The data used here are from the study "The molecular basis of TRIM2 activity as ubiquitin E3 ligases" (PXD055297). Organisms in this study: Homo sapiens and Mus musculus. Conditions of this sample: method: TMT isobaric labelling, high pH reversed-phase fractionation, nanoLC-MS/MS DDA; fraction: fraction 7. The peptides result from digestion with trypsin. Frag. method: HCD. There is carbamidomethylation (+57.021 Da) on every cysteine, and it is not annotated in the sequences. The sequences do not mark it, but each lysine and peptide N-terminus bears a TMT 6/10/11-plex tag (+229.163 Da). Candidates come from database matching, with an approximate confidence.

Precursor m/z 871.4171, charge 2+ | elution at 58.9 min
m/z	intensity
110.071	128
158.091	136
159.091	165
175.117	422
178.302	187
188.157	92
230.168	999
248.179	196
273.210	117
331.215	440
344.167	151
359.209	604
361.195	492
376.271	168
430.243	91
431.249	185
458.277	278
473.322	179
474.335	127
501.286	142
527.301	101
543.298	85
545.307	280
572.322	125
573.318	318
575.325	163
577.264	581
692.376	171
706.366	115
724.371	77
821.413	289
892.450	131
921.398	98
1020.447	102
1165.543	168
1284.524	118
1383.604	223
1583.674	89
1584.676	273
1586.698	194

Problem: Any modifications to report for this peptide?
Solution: Yep: deamidation on Q5.

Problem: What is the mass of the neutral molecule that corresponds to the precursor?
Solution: Take the m/z, subtract 1.00728, multiply what remains by 2, and you get 1740.820 Da.

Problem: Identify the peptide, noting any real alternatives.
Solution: {"EVSFQ(+0.98)ATGDSEWR": "confident, 99%"}

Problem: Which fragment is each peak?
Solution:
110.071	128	?
158.091	136	y1-NH3
159.091	165	W immonium
175.117	422	y1
178.302	187	?
188.157	92	?
230.168	999	tag ion
248.179	196	?
273.210	117	?
331.215	440	a1
344.167	151	y2-NH3
359.209	604	b1
361.195	492	y2
376.271	168	?
430.243	91	?
431.249	185	?
458.277	278	b2
473.322	179	?
474.335	127	?
501.286	142	?
527.301	101	b3-H2O
543.298	85	?
545.307	280	b3
572.322	125	?
573.318	318	?
575.325	163	?
577.264	581	y4
692.376	171	b4
706.366	115	?
724.371	77	?
821.413	289	b5
892.450	131	b6
921.398	98	y8
1020.447	102	?
1165.543	168	b9
1284.524	118	y11
1383.604	223	y12
1583.674	89	?
1584.676	273	?
1586.698	194	?

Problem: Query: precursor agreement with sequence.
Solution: Expected m/z 871.4152; deviation +2.2 ppm.

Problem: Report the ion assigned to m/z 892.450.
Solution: m/z 892.450 represents b6, namely the first 6 residues (EVSFQA), charge 1+.